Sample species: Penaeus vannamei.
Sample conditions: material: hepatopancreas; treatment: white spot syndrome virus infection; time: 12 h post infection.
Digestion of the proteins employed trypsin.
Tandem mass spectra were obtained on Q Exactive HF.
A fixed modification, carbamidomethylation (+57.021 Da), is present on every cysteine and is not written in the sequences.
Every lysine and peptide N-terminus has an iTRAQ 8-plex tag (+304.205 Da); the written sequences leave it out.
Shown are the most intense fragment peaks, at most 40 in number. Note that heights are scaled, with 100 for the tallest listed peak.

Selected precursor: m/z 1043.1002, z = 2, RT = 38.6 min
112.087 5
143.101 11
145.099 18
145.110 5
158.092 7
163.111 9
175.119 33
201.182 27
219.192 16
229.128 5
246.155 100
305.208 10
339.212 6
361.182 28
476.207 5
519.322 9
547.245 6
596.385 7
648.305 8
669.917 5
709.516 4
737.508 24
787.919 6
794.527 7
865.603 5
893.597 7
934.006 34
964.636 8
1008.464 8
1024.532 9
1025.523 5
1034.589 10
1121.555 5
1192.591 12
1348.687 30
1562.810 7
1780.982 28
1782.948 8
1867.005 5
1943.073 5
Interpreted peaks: 175.119 [y1] | 246.155 [y2] | 361.182 [y3] | 476.207 [y4] | 547.245 [y5] | 1008.464 [y9] | 1121.555 [y10] | 1192.591 [y11] | 1348.687 [y13] | 737.508 [b1] | 794.527 [b2] | 893.597 [b3] | 964.636 [b4] | 669.917 [b7++] | 158.092 [y1-NH3] | 229.128 [y2-NH3] | 709.516 [a1] | 865.603 [a3] | 1034.589 [parent-NH3++] | 112.087 [immonium R-NH3]
Likeliest peptide: KGVAINFVTADDAR (near certain, 99%)
PTMs: only the fixed ones
Chemical formula: C78[13C]14H153N25[15N]2O27
Monoisotopic mass: 2084.1840 Da
Precursor mass error: +0.9 ppm
Matched intensity: 58%
Bonds covered: 11 of 13
Residues whose order the peaks leave open: N6-F7, V8-T9